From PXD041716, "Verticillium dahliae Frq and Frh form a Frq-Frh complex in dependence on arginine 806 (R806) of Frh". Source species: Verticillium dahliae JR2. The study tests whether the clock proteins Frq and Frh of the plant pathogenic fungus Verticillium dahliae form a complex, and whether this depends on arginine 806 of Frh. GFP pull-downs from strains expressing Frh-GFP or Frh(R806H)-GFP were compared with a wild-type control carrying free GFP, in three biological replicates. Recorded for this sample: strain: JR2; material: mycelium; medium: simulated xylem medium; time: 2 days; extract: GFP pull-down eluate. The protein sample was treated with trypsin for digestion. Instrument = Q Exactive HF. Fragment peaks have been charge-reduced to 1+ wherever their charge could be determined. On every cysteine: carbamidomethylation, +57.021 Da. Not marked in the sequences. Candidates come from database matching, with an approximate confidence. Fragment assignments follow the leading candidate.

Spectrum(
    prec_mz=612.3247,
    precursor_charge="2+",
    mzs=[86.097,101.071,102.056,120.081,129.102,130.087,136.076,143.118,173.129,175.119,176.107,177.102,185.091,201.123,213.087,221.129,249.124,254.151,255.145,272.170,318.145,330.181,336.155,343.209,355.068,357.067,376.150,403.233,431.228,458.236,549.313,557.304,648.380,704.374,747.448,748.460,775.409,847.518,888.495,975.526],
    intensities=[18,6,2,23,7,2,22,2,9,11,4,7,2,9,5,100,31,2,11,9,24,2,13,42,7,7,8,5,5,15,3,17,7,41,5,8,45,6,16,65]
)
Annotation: 221.13: a2, 975.53: y9, 775.41: y7, 343.21: y3, 704.37: y6, 249.12: b2, 318.15: b3-H2O, 120.08: immonium F, 86.10: immonium L/I, 557.30: y5, 888.50: y8, 458.24: y4, 336.16: b3, 175.12: y1, 255.15: y2-NH3, 201.12: internal SL, 173.13: internal SL-CO, 272.17: y2, 431.23: b4-H2O
Peptide candidates: {"TFSLAFVDAPR": "99%"}
Monoisotopic mass: 1222.6346 Da | Precursor mass error: +0.2 ppm | Explained intensity: 81% | Bond coverage: 9 of 10 | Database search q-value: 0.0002